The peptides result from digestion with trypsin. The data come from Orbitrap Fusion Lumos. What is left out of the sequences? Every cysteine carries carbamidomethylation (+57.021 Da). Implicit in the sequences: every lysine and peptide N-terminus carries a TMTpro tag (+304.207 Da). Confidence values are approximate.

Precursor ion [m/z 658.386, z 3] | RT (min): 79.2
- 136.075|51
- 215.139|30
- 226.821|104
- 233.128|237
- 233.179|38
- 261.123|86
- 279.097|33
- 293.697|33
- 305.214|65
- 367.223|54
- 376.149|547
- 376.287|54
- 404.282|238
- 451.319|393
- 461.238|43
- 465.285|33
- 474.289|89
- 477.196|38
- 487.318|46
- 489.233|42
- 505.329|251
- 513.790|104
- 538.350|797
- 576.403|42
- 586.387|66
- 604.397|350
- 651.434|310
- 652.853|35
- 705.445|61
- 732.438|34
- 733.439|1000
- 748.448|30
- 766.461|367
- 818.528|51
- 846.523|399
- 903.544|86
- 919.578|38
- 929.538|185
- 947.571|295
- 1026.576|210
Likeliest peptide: VTVELTPYDLSK (confident)
Chemical formula: C78[13C]14H151N15[15N]4O27 | Explained intensity: 89% | Backbone bonds with an ion: 10 of 11 | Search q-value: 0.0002 | Order taken from the database: P7-Y8
Matched peaks: Y immonium (136.075), LT internal (215.139), PY-CO internal (233.128), PY internal (261.123), YD internal (279.097), tag ion (305.214), PYD internal (376.149), a1 (376.287), b1 (404.282), y1 (451.319), TPYD internal (477.196), b2-H2O (487.318), PYDL internal (489.233), b2 (505.329), y6^2+ (513.790), y2 (538.350), a3 (576.403), b3-H2O (586.387), b3 (604.397), y3 (651.434), a4 (705.445), b4 (733.439), y4-H2O (748.448), y4 (766.461), a5 (818.528), b5 (846.523), a6 (919.578), b6 (947.571), y6 (1026.576)